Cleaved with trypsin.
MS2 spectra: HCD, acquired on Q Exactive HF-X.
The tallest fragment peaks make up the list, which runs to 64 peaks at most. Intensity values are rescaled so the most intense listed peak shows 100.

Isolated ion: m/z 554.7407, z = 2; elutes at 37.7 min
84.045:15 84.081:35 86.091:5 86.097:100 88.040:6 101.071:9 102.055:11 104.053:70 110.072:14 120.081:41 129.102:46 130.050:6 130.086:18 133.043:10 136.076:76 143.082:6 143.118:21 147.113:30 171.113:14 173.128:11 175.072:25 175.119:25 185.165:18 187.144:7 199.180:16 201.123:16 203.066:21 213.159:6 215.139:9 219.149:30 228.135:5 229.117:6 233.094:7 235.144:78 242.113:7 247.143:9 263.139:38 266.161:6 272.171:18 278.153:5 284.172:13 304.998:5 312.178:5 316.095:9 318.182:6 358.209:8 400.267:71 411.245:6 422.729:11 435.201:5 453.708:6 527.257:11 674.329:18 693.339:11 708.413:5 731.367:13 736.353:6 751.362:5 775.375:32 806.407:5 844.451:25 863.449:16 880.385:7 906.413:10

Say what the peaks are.
84.05 is imm E-18, 84.08 is imm K-17, 88.04 is a1, 102.06 is imm E, 104.05 is imm M, 110.07 is imm H, 120.08 is imm F, 129.10 is y1-18, 130.09 is y1-17, 147.11 is y1, 175.07 is a2, 203.07 is b2, 266.16 is y2-18, 284.17 is y2, 316.10 is b3-18, 453.71 is y7^2, 527.26 is y4, 674.33 is y5, 775.38 is y6, 906.41 is y7

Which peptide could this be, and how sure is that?
DSMTFNEHK
Assignment confidence: confident, 99%

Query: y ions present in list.
y1, y2, y4, y5, y6 and y7.

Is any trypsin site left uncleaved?
Missed sites: 0.